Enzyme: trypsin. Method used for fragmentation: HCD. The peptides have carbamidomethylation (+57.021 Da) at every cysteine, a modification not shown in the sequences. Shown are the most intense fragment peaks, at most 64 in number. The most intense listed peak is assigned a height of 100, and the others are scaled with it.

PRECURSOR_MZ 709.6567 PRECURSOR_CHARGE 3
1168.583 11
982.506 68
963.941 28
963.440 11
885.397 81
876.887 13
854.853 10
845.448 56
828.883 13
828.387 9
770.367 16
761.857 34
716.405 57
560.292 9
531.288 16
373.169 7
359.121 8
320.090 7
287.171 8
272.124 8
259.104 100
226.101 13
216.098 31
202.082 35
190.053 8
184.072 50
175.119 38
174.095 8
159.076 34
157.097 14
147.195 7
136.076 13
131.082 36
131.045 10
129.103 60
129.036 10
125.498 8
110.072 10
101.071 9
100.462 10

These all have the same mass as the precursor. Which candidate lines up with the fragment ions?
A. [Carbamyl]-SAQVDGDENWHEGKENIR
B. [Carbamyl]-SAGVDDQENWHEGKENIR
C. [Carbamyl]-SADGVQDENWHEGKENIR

[Carbamyl]-SAGVDDQENWHEGKENIR (B). b and y ions with a match: 9 for A, 12 for B and 9 for C.

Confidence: fairly confident, 90%
Peak identities: 175.12 y(1) | 531.29 y(4) | 716.41 y(6) | 845.45 y(7) | 982.51 y(8) | 1168.58 y(9) | 770.37 y(12)(2+) | 885.40 y(14)(2+) | 963.44 y(16)(2+) | 131.05 b(1) | 202.08 b(2) | 259.10 b(3) | 761.86 y(12)-NH3(2+) | 876.89 y(14)-NH3(2+) | 184.07 b(2)-H2O | 854.85 b(15)-NH3(2+) | 129.10 GV-CO internal | 157.10 GV internal | 272.12 GVD internal | 359.12 DDQ internal | 101.07 imm Q | 110.07 imm H